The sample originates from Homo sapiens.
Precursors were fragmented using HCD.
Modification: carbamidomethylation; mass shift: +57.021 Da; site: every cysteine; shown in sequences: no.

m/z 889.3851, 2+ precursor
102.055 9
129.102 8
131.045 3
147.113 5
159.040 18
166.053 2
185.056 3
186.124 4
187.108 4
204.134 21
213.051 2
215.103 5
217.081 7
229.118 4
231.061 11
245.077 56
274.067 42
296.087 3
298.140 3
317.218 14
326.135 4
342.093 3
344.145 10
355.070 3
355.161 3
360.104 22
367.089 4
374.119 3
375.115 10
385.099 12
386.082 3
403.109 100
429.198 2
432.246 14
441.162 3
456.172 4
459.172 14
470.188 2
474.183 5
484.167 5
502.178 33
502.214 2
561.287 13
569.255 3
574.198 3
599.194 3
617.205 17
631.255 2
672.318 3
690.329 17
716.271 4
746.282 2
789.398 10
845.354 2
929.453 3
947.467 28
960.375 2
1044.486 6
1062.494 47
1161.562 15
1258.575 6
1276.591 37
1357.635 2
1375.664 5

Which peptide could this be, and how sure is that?
  [+43.0058]-DDEVDVDGTVEEDLGK (0.99)

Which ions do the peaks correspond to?
y1 (147.11); y2 (204.13); y3 (317.22); y4 (432.25); y5 (561.29); y6 (690.33); y7 (789.40); y9 (947.47); y10 (1062.49); y11 (1161.56); y12 (1276.59); y13 (1375.66); b1 (159.04); b2 (274.07); b3 (403.11); b4 (502.18); b5 (617.21); b6 (716.27); y1-H2O (129.10); y2-H2O (186.12); y2-NH3 (187.11); y6-H2O (672.32); y9-H2O (929.45); y10-H2O (1044.49); y12-H2O (1258.58); b3-H2O (385.10); b4-H2O (484.17); b5-H2O (599.19); a1 (131.05); a3 (375.12); a4 (474.18); internal VD (215.10); internal DE-CO (217.08); internal EV (229.12); internal DE (245.08); internal DEV-H2O (326.14); internal DEV (344.15); internal EED (374.12); internal VDVD (429.20); internal DEVD (459.17); E immonium (102.06)

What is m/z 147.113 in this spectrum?
m/z 147.113 is y1: the last residue (K), charge 1+.